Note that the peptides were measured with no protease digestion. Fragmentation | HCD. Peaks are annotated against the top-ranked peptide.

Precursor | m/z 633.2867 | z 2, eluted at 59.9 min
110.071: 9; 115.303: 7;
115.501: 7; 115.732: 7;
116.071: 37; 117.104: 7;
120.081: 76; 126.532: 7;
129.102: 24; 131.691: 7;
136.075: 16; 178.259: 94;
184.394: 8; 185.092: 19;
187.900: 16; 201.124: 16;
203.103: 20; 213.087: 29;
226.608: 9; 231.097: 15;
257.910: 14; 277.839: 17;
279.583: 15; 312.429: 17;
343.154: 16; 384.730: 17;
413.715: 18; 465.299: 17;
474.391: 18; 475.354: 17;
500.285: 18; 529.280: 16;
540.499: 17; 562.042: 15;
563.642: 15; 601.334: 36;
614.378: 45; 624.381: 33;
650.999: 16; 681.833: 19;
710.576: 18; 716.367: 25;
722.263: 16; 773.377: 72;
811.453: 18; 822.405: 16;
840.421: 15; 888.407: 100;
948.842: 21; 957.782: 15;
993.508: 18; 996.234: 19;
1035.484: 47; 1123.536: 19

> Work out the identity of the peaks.
116.071: y_1; 120.081: Imm-F; 203.103: a_2; 213.087: b_2-H2O; 231.097: b_2; 500.285: y_4; 601.334: y_5; 716.367: y_6; 773.377: y_7; 888.407: y_8; 1035.484: y_9

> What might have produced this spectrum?
ETFDGDTDRLP, very high

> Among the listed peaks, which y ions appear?
y1, y4, y5, y6, y7, y8 and y9.

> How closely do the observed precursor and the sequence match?
By calculation the m/z is 633.2859, which means an error of +1.3 ppm.

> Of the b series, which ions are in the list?
b2.